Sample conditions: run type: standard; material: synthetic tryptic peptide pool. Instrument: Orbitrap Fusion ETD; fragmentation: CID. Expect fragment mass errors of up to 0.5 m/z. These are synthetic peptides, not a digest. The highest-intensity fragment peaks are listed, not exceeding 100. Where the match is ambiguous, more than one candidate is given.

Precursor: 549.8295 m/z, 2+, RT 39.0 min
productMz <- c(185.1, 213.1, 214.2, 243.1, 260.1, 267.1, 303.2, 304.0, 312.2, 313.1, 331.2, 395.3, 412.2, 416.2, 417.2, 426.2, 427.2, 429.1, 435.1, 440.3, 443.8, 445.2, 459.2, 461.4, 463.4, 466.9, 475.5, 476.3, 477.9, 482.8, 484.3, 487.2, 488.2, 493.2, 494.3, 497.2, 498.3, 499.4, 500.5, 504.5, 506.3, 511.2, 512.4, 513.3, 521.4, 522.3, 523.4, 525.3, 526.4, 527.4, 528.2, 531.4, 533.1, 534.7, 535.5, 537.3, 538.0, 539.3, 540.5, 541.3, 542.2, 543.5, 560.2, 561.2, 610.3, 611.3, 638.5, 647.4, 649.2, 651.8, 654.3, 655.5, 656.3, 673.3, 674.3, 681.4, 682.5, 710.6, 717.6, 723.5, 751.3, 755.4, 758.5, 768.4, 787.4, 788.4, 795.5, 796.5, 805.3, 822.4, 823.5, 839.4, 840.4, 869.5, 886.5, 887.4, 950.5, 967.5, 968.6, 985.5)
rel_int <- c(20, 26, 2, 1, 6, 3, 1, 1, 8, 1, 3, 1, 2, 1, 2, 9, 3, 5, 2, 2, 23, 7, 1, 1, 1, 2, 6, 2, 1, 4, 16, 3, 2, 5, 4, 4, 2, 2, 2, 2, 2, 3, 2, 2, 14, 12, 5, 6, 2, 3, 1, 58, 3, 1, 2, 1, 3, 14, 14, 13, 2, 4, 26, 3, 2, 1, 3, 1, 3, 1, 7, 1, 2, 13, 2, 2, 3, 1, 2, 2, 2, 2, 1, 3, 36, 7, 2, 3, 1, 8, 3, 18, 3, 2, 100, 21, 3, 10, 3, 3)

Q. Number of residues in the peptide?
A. Residue count: 10.

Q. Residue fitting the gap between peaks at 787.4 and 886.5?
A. Subtraction gives 99.1, which matches the residue mass of valine (V) (99.1).

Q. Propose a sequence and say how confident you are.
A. LVVNIDNAKL, very strong, 99%

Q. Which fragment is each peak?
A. 185.1 [a2], 213.1 [b2], 260.1 [y2], 312.2 [b3], 331.2 [y3], 426.2 [b4], 443.8 [y8^2], 445.2 [y4], 484.3 [b9^2 or y9-18^2], 493.2 [y9^2], 521.4 [b5-18], 539.3 [b5], 560.2 [y5], 561.2 [y5 13C], 654.3 [b6], 655.5 [b6 13C], 656.3 [y6-17], 673.3 [y6], 674.3 [y6 13C], 751.3 [b7-17], 768.4 [b7], 787.4 [y7], 788.4 [y7 13C], 822.4 [b8-17], 823.5 [b8-17 13C], 839.4 [b8], 840.4 [b8 13C], 886.5 [y8], 887.4 [y8 13C], 950.5 [b9-17], 967.5 [b9], 985.5 [y9]